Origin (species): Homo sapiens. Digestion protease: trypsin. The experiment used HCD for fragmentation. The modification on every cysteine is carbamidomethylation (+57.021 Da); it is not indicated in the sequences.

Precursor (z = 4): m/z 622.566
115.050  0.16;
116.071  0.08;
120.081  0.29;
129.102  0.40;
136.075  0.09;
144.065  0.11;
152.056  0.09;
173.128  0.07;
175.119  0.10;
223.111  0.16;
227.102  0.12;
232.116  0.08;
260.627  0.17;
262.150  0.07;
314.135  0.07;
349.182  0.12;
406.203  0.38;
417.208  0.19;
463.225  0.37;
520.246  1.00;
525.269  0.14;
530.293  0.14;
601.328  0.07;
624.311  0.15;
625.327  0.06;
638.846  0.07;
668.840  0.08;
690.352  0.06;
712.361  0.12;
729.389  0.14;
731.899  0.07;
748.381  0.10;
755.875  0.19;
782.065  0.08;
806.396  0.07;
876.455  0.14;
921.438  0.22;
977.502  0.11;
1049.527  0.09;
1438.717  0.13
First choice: [+42.0106]-TTSIRQFTSSSSIKGSSGLGGGSSR, 99%
Modified residues: acetylation on the N-terminus; Molecular formula: C101H171N33O40; Monoisotopic mass: 2486.2361 Da; Matched intensity: 80%; Bond coverage: 18 of 24; From protein: Keratin, type I cytoskeletal 17 (KRT17, Q04695); Position in protein: 2-26
Fragment ions:
m/z 175.119: y1
m/z 262.150: y2
m/z 349.182: y3
m/z 406.203: y4
m/z 463.225: y5
m/z 232.116: y5^2+
m/z 520.246: y6
m/z 260.627: y6^2+
m/z 690.352: y8
m/z 921.438: y11
m/z 1049.527: y12
m/z 525.269: y12^2+
m/z 625.327: y14^2+
m/z 668.840: y15^2+
m/z 712.361: y16^2+
m/z 755.875: y17^2+
m/z 806.396: y18^2+
m/z 748.381: y23^3+
m/z 782.065: y24^3+
m/z 144.065: b1
m/z 601.328: b5
m/z 729.389: b6
m/z 876.455: b7
m/z 977.502: b8
m/z 1438.717: b13
m/z 223.111: y5-H2O^2+
m/z 227.102: b2-H2O
m/z 314.135: b3-H2O
m/z 116.071: a1
m/z 115.050: int(GG)
m/z 120.081: immonium F